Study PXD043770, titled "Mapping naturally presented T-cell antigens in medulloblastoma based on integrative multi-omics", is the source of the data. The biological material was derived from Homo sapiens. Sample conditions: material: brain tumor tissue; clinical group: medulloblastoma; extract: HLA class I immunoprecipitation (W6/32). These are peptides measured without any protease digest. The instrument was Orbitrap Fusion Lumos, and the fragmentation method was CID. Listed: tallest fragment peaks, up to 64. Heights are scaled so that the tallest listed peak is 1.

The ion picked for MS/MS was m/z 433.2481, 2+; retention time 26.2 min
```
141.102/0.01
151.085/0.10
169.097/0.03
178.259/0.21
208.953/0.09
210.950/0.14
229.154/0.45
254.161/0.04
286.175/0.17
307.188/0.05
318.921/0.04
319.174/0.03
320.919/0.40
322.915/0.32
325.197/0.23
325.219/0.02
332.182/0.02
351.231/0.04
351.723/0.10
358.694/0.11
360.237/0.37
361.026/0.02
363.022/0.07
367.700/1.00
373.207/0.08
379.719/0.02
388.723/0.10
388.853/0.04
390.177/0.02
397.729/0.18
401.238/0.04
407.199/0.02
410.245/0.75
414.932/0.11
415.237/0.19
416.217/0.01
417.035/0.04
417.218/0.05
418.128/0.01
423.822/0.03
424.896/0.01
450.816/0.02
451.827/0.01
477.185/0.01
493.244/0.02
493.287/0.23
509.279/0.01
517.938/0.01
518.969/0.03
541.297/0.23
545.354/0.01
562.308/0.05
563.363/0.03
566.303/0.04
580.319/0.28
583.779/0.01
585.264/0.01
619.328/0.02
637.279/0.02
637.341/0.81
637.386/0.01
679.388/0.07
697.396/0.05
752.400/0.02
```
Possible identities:
1. APRPASGPI | 99%
Calculated monoisotopic mass: 864.4818 Da; Precursor error: -0.1 ppm; Bond coverage: 7 of 8; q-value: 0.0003; From protein: Large ribosomal subunit protein eL13 (RPL13, P26373); Residues: 47-55; Taxon: Homo sapiens; Neutral mass: 864.482 Da; Order not fixed by the main ion series: P4-A5
Labelled peaks: 367.700 b8²⁺; 637.341 b7; 229.154 y2; 580.319 b6; 541.297 y6; 493.287 b5; 325.197 b3; 397.729 y8²⁺; 286.175 y3; 358.694 b8-H2O²⁺; 388.723 y8-H2O²⁺; 151.085 b2-H2O; 373.207 y4; 679.388 y7-H2O; 562.308 b6-H2O; 307.188 b3-H2O; 697.396 y7; 566.303 int. PRPASG; 254.161 int. PR; 319.174 b7²⁺; 169.097 b2; 619.328 b7-H2O; 509.279 int. PRPAS; 141.102 a2